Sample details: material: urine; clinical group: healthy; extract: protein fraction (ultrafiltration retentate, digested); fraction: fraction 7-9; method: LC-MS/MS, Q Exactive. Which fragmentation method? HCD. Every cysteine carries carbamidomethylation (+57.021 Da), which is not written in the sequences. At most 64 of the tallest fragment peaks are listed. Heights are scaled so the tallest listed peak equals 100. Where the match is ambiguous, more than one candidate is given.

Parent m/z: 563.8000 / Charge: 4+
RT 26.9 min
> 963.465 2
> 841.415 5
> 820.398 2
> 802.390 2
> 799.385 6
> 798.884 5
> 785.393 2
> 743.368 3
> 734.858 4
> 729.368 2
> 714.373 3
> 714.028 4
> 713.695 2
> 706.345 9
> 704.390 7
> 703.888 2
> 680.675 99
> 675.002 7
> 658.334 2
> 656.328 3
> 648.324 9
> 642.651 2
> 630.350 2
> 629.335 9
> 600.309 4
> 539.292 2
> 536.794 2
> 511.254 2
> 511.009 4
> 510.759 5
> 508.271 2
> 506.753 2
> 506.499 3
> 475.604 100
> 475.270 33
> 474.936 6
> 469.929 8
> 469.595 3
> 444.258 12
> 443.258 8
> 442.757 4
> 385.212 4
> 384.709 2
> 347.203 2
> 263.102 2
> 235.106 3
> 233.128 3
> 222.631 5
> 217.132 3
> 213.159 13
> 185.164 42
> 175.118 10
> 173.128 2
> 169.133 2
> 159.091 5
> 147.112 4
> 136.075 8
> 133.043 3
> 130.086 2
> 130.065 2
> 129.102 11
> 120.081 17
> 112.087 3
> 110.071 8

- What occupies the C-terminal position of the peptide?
  R, that is, arginine.

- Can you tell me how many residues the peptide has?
  A total of 19 residues.

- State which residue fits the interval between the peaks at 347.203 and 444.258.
  Spacing 97.055 -> proline (P), residue mass 97.053.

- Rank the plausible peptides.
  {"IVPFREQAWQRPDGQPATR": 0.99}

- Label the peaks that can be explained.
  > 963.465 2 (y16-NH3++)
> 841.415 5 (y8)
> 820.398 2 (y14++)
> 802.390 2 (?)
> 799.385 6 (?)
> 798.884 5 (?)
> 785.393 2 (?)
> 743.368 3 (?)
> 734.858 4 (?)
> 729.368 2 (internal PFREQA)
> 714.373 3 (?)
> 714.028 4 (y18+++ M+1)
> 713.695 2 (y18+++)
> 706.345 9 (?)
> 704.390 7 (?)
> 703.888 2 (?)
> 680.675 99 (y17+++)
> 675.002 7 (?)
> 658.334 2 (?)
> 656.328 3 (y11++)
> 648.324 9 (y16+++)
> 642.651 2 (?)
> 630.350 2 (?)
> 629.335 9 (y6)
> 600.309 4 (?)
> 539.292 2 (?)
> 536.794 2 (?)
> 511.254 2 (?)
> 511.009 4 (y17++++ M+1)
> 510.759 5 (y17++++)
> 508.271 2 (?)
> 506.753 2 (?)
> 506.499 3 (?)
> 475.604 100 (?)
> 475.270 33 (?)
> 474.936 6 (?)
> 469.929 8 (?)
> 469.595 3 (?)
> 444.258 12 (y4)
> 443.258 8 (?)
> 442.757 4 (?)
> 385.212 4 (?)
> 384.709 2 (?)
> 347.203 2 (y3)
> 263.102 2 (?)
> 235.106 3 (?)
> 233.128 3 (?)
> 222.631 5 (y4++)
> 217.132 3 (?)
> 213.159 13 (b2)
> 185.164 42 (a2)
> 175.118 10 (y1)
> 173.128 2 (?)
> 169.133 2 (?)
> 159.091 5 (imm(W))
> 147.112 4 (?)
> 136.075 8 (?)
> 133.043 3 (?)
> 130.086 2 (?)
> 130.065 2 (?)
> 129.102 11 (?)
> 120.081 17 (imm(F))
> 112.087 3 (imm(R-NH3))
> 110.071 8 (?)